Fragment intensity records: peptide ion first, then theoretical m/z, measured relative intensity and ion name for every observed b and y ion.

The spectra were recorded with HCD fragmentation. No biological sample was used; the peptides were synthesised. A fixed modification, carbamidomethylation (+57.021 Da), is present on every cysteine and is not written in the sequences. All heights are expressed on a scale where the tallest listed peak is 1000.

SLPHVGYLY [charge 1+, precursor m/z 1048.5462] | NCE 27
201.123 : 11 = b2
295.165 : 13 = y2
298.176 : 23 = b3
435.235 : 342 = b4
534.303 : 441 = b5
591.325 : 163 = b6
614.318 : 50 = y5
751.377 : 89 = y6
754.388 : 325 = b7
848.430 : 1000 = y7
867.472 : 347 = b8
961.514 : 14 = y8

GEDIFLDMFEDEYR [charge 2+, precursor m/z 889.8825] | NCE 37
175.119 : 246 = y1
187.071 : 525 = b2
302.098 : 1000 = b3
338.182 : 421 = y2
415.182 : 109 = b4
467.225 : 402 = y3
562.251 : 44 = b5
582.252 : 206 = y4
711.294 : 137 = y5
858.363 : 264 = y6
989.403 : 628 = y7
1104.430 : 580 = y8
1217.514 : 469 = y9
1364.583 : 487 = y10
1477.667 : 44 = y11

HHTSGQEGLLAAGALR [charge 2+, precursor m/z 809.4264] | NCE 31
175.119 : 110 = y1
275.125 : 1000 = b2
288.203 : 11 = y2
359.240 : 13 = y3
376.173 : 66 = b3
416.262 : 44 = y4
463.205 : 16 = b4
474.220 : 8 = b9^2
487.299 : 56 = y5
520.226 : 11 = b5
530.762 : 10 = b10^2
558.336 : 69 = y6
566.281 : 8 = b11^2
630.310 : 13 = b13^2
648.285 : 25 = b6
671.420 : 75 = y7
740.897 : 381 = y15^2
777.327 : 23 = b7
784.504 : 23 = y8
834.349 : 10 = b8
841.525 : 151 = y9
947.433 : 29 = b9
970.568 : 80 = y10
1060.517 : 21 = b10
1098.627 : 36 = y11
1131.554 : 14 = b11
1155.648 : 111 = y12
1202.591 : 10 = b12
1242.680 : 335 = y13
1330.650 : 8 = b14
1343.728 : 739 = y14
1443.734 : 8 = b15
1480.787 : 43 = y15

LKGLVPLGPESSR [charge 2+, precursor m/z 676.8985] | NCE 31
175.119 : 13 = y1
242.186 : 81 = b2
262.151 : 4 = y2
299.208 : 44 = b3
349.183 : 22 = y3
373.196 : 1 = y7^2
412.292 : 47 = b4
421.722 : 23 = y8^2
471.256 : 7 = y9^2
511.360 : 155 = b5
575.278 : 22 = y5
608.413 : 6 = b6
620.356 : 76 = y12^2
632.300 : 58 = y6
721.497 : 9 = b7
745.384 : 24 = y7
778.519 : 5 = b8
842.437 : 1000 = y8
941.505 : 149 = y9
1004.614 : 2 = b10
1054.589 : 27 = y10
1111.611 : 231 = y11
1239.706 : 2 = y12

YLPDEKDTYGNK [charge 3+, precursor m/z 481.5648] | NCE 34
147.113 : 216 = y1
261.156 : 167 = y2
277.155 : 226 = b2
318.177 : 313 = y3
413.209 : 85 = y7^2
477.730 : 175 = y8^2
481.241 : 290 = y4
535.243 : 285 = y9^2
582.288 : 305 = y5
583.770 : 1000 = y10^2
640.312 : 36 = y11^2
697.315 : 445 = y6
825.410 : 257 = y7
954.453 : 296 = y8
1069.480 : 392 = y9

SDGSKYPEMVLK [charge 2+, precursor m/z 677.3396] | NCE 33
147.113 : 555 = y1
203.066 : 212 = b2
260.088 : 159 = b3
260.197 : 619 = y2
347.120 : 108 = b4
359.265 : 148 = y3
368.169 : 10 = b7^2
432.690 : 31 = b8^2
475.215 : 147 = b5
490.306 : 175 = y4
498.211 : 76 = b9^2
504.283 : 75 = y8^2
547.799 : 28 = y9^2
576.310 : 325 = y10^2
604.287 : 13 = b11^2
619.348 : 57 = y5
633.824 : 94 = y11^2
638.278 : 490 = b6
716.401 : 1000 = y6
735.331 : 17 = b7
864.373 : 287 = b8
879.464 : 651 = y7
995.414 : 406 = b9
1007.559 : 127 = y8
1094.482 : 307 = b10
1151.613 : 73 = y10
1207.566 : 71 = b11

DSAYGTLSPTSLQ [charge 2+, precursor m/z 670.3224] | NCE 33
147.076 : 1000 = y1
203.066 : 55 = b2
260.160 : 223 = y2
274.103 : 99 = b3
347.193 : 31 = y3
437.167 : 45 = b4
448.240 : 13 = y4
494.188 : 14 = b5
545.293 : 302 = y5
595.236 : 31 = b6
632.325 : 119 = y6
708.320 : 19 = b7
795.352 : 37 = b8
903.478 : 14 = y9